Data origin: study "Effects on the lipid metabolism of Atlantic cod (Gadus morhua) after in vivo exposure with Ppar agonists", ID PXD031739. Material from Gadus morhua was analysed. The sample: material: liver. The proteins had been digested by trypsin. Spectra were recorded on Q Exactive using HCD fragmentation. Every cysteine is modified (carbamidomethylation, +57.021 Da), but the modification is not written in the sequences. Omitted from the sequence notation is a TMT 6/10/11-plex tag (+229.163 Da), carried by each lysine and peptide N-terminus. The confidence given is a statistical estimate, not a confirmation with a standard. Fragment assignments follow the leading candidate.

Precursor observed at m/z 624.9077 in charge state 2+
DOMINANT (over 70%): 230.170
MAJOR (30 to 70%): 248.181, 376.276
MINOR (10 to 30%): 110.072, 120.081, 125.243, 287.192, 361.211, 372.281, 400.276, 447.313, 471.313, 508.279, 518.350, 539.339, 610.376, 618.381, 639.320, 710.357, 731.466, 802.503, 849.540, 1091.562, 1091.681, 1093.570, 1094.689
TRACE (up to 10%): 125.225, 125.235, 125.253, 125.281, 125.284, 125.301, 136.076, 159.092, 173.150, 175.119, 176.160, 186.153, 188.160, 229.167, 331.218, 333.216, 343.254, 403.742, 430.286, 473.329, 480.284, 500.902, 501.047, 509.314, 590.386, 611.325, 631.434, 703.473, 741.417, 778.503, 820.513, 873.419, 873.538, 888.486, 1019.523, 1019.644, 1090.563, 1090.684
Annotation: 230.170 = tag ion, 376.276 = y1, 618.381 = b4, 518.350 = y3, 400.276 = b2, 471.313 = b3, 731.466 = b5, 120.081 = F immonium, 287.192 = b1, 372.281 = a2, 802.503 = b6, 447.313 = y2, 849.540 = y6, 778.503 = y5, 631.434 = y4, 873.538 = b7, 590.386 = a4, 430.286 = y2-NH3, 703.473 = a5
Best hit: GIAFIAAK
Certainty: 99%
Error: +0.1 ppm; Bonds covered: 7 of 7; Source protein: Cathepsin D (ctsd, A0A8C5AVS9); Protein's organism: Gadus morhua; Precursor neutral mass: 1247.801 Da; Cleavage: one end was not made by the enzyme